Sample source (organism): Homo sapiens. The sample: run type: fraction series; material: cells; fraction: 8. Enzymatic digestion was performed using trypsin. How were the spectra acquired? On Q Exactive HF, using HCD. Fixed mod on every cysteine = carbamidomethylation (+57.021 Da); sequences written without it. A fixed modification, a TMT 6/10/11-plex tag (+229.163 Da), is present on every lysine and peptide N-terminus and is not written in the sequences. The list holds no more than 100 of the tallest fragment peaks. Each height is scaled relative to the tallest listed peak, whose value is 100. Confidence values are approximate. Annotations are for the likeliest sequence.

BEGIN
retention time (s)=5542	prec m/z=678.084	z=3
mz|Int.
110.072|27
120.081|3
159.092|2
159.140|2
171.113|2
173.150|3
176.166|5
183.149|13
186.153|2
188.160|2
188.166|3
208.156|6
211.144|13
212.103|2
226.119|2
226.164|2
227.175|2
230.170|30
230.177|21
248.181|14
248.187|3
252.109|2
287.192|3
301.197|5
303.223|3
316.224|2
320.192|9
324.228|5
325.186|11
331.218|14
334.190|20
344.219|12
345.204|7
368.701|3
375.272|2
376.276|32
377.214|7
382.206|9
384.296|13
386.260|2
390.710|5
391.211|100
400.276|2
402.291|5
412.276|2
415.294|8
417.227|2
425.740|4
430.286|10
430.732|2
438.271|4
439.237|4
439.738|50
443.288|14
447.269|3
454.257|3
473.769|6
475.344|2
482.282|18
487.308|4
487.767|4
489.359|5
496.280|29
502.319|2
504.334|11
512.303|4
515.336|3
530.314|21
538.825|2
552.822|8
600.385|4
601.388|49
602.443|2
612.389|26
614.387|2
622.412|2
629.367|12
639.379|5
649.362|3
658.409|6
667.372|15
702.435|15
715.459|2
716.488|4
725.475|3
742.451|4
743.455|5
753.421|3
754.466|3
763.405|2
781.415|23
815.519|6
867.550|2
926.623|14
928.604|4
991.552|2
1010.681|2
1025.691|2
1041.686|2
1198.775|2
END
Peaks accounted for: y1+ = 376.276 | y2+ = 504.334 | y3+ = 601.388 | y3++ = 301.197 | y4+ = 702.435 | y5+ = 815.519 | y6+ = 928.604 | y7+ = 1041.686 | b3+ = 530.314 | b4+ = 667.372 | b4++ = 334.190 | b5+ = 781.415 | b5++ = 391.211 | b6++ = 439.738 | b7+ = 991.552 | b7++ = 496.280 | b8++ = 552.822 | y2-NH3+ = 487.308 | y11-NH3++ = 743.455 | b3-H2O+ = 512.303 | b4-H2O+ = 649.362 | b4-H2O++ = 325.186 | b5-H2O+ = 763.405 | b5-H2O++ = 382.206 | b6-H2O++ = 430.732 | b7-NH3++ = 487.767 | a3+ = 502.319 | a4+ = 639.379 | a5+ = 753.421 | int. PL-CO = 183.149 | int. PL = 211.144 | int. NP = 212.103 | int. PQ = 226.119 | int. LL = 227.175 | int. HN = 252.109 | int. PLL = 324.228 | int. NPLL = 438.271 | immonium H = 110.072 | tag ion = 230.170
ID: NVSHNPLLLLTPQK
Posterior probability: 0.99
Mods: only the fixed ones | Molecular formula: C87[13C]8H160N22[15N]2O24 | Matched intensity: 62% | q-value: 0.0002 | Source protein: Cytosolic phospholipase A2 (PLA2G4A, P47712) | Position in protein: 258-271 | Stretches of unproven order: N1-S3